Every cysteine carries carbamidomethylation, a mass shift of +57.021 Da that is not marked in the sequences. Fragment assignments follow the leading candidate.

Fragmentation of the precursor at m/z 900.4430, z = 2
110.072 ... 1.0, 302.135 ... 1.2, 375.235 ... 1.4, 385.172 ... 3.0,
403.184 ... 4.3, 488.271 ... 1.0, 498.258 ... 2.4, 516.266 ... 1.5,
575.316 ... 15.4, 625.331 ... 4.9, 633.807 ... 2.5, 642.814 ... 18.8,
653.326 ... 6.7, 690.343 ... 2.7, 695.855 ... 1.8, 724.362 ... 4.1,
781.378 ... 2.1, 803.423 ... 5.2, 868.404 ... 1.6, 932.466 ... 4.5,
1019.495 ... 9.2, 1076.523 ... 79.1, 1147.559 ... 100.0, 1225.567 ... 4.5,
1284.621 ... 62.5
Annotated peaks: 375.235 = y3 +TVR, 575.316 = y5 +AE, 690.343 = y6 +D, 803.423 = y7 +L, 932.466 = y8 +E, 1019.495 = y9 +S, 1076.523 = y10 +G, 1147.559 = y11 +A, 1284.621 = y12 +H, 642.814 = y12++, 302.135 = b3 +SVD, 403.184 = b4 +T, 516.266 = b5 +L, 653.326 = b6 +H, 724.362 = b7 +A, 781.378 = b8 +G, 1225.567 = b12, 633.807 = y12-H2O++, 385.172 = b4-H2O, 498.258 = b5-H2O, 488.271 = a5, 625.331 = a6, 110.072 = imm. H
Peptide matches:
1) SVDTLHAGSELDAETVR (99%)
Calculated monoisotopic mass: 1798.8697 Da
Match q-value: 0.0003
Protein: Transmembrane protein (BN1205_083240, B9QE07)
Location: 507-523
Taxon: Toxoplasma gondii
Measured neutral mass: 1798.871 Da

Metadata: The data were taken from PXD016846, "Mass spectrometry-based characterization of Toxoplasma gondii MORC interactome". The study's record names Toxoplasma gondii RH and Toxoplasma gondii PRU. The sample: genotype: HA-Flag-tagged MORC, ku80 knockout; material: parasite cell extract, affinity purified eluate gel band; treatment: anti-FLAG pull-down of MORC. The digestion used trypsin.